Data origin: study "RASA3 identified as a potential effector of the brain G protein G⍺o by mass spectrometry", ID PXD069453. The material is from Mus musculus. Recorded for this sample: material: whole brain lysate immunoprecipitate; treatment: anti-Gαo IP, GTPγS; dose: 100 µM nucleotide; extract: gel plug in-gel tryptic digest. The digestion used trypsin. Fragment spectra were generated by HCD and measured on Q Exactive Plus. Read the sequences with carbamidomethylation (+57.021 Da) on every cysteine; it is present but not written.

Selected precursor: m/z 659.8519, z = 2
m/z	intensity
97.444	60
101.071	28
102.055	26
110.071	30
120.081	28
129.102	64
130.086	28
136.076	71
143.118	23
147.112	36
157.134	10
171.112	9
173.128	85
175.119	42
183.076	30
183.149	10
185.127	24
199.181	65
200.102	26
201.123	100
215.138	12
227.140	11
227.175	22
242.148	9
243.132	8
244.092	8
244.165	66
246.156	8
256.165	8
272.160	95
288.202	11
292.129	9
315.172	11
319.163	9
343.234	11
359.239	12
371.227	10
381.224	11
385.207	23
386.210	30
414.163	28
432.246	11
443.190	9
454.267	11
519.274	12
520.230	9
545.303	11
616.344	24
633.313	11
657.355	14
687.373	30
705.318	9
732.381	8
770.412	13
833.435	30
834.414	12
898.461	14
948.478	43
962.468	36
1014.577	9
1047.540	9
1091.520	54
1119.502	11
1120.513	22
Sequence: SLAVYQADQVPK
Assignment confidence: high, 99%
Modified residues: none | Chemical formula: C59H95N15O19 | Precursor error: -2.7 ppm | Cleavages seen: 7 of 11 | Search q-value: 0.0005 | Source protein: Ectopic P granules protein 5 homolog (Epg5, Q80TA9) | Position in protein: 404-415 | Organism: Mus musculus | Observed mass: 1317.689 Da | Stretches of unproven order: S1-L2, Y5-Q6, A7-Q9
Annotation: imm. Q 101.07, y1-H2O 129.10, y1-NH3 130.09, imm. Y 136.08, y1 147.11, a2 173.13, b2 201.12, y2-NH3 227.14, y2 244.17, b3 272.16, y3 343.23, b4 371.23, int. QADQ 443.19, y4-NH3 454.27, y6 657.36, y8 948.48, y9 1047.54